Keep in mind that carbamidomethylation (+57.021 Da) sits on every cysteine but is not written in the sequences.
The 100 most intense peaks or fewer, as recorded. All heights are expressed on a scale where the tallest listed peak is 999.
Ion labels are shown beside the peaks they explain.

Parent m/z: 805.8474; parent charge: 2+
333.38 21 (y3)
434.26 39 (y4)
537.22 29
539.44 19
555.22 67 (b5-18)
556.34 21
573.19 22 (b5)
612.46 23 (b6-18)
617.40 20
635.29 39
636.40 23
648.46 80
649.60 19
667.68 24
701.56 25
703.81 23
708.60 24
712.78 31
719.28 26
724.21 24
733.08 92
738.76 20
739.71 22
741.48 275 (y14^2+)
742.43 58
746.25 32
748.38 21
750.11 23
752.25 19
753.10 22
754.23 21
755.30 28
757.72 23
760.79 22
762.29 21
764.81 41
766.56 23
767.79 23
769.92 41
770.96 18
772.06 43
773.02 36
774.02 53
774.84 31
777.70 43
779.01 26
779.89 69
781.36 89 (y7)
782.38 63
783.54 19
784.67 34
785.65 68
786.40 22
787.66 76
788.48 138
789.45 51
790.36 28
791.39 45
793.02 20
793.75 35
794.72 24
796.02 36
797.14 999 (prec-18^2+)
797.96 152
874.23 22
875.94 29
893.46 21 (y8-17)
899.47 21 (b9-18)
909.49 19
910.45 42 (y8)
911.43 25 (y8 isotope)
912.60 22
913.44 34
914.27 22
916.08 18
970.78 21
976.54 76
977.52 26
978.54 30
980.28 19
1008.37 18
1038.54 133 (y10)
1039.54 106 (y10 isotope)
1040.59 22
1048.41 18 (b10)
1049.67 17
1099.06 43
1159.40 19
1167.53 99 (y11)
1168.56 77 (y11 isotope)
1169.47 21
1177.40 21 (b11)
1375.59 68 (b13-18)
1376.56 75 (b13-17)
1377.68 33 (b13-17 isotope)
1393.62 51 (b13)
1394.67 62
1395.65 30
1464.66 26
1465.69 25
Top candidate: EGEKEGAESMETDAK (confidence 0.99)
Mods: none
Calculated monoisotopic mass: 1609.6777 Da
Precursor error: +1.6 ppm
Matched intensity: 46%
Organism: Chlamydomonas reinhardtii
Observed mass: 1609.680 Da

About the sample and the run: The sample was prepared from Chlamydomonas reinhardtii. Conditions of this sample: run type: fraction series; strain: UTEX 2337 (cell wall-less); material: whole cells; extract: nuclear extract (CelLytic PN kit); method: size exclusion fractionation (BioSep-SEC-s4000), Orbitrap Fusion; fraction: 27. Protein cleavage by trypsin. Fragment tolerance: 0.5 m/z.